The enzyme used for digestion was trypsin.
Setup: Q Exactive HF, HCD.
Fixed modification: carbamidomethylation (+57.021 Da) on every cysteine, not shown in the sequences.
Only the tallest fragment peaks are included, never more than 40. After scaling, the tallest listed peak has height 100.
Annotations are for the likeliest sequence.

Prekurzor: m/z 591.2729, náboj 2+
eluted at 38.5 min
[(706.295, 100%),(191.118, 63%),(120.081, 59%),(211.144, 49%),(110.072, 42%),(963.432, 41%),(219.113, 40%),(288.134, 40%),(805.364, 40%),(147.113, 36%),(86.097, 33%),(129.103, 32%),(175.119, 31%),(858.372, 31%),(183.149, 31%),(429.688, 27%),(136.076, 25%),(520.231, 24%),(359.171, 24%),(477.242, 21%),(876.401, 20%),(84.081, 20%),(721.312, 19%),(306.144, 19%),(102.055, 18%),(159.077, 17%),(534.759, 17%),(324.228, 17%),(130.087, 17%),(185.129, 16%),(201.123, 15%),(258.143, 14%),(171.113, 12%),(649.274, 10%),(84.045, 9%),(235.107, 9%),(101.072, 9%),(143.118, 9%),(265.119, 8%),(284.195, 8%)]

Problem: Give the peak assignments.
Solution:
mz,ion
175.119,y1+ +R
520.231,y4+ +GCQ
649.274,y5+ +E
706.295,y6+ +G
805.364,y7+ +V
876.401,y8+ +A
963.432,y9+ +S
219.113,b2+ +AF
306.144,b3+ +S
288.134,b3-H2O+
359.171,b4-H2O+
191.118,a2+
143.118,AV-CO internal
159.077,SA internal
171.113,AV internal
235.107,FS internal
258.143,SAV internal
84.045,imm. E-H2O
101.072,imm. Q
102.055,imm. E
120.081,imm. F

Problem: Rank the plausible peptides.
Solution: AFSAVGEGCQR [secure, 99%]

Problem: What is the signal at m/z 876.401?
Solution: At m/z 876.401: y8+, corresponding to the last 8 residues (AVGEGCQR), charge 1+.